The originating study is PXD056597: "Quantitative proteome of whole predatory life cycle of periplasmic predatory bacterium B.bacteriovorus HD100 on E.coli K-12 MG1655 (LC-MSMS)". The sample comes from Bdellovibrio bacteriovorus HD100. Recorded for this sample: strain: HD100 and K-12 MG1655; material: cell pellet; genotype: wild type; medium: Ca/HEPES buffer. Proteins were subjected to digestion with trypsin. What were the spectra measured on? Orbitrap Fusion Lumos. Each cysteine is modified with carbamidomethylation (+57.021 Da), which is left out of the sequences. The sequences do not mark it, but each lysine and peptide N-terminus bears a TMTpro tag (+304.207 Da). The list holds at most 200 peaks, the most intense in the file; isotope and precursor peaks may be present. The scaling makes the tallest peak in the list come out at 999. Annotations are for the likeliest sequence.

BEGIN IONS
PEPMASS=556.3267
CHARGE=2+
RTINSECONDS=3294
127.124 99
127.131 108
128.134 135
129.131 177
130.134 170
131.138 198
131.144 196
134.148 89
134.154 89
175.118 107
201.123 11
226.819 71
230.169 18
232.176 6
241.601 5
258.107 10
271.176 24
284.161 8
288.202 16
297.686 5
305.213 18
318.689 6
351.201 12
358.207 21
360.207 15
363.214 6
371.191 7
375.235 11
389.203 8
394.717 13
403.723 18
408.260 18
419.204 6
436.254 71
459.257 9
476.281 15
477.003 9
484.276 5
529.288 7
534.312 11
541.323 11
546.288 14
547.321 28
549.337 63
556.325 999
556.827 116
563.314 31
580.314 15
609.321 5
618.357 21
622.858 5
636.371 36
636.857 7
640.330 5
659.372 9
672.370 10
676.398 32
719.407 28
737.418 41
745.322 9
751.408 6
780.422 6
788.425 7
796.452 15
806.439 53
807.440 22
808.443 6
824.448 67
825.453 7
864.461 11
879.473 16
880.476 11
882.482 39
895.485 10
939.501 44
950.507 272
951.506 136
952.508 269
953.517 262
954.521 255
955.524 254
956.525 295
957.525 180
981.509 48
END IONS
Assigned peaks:
175.118 y1
288.202 y2
375.235 y3
476.281 y4
563.314 y5
676.398 y6
436.254 b1
549.337 b2
636.371 b3
737.418 b4
824.448 b5
271.176 y2-NH3
358.207 y3-NH3
459.257 y4-NH3
546.288 y5-NH3
659.372 y6-NH3
618.357 b3-H2O
719.407 b4-H2O
806.439 b5-H2O
408.260 a1
796.452 a5
547.321 precursor-H2O(2+)
556.325 precursor(2+)
389.203 int. ISTS
305.213 whole tag
127.124 reporter ion
127.131 reporter ion
128.134 reporter ion
129.131 reporter ion
130.134 reporter ion
131.138 reporter ion
131.144 reporter ion
134.148 reporter ion
134.154 reporter ion
556.827 precursor(2+) 13C
807.440 b5-H2O 13C
808.443 b5-H2O 13C2
825.453 b5 13C
Best match: MISTSLR
Certainty: firm, 99%
Next best: -
PTMs: only the fixed ones
Theoretical neutral mass: 1110.6392 Da
Protein match: Protein translocase subunit SecD (secD, Q6MKZ2)
Species: Bdellovibrio bacteriovorus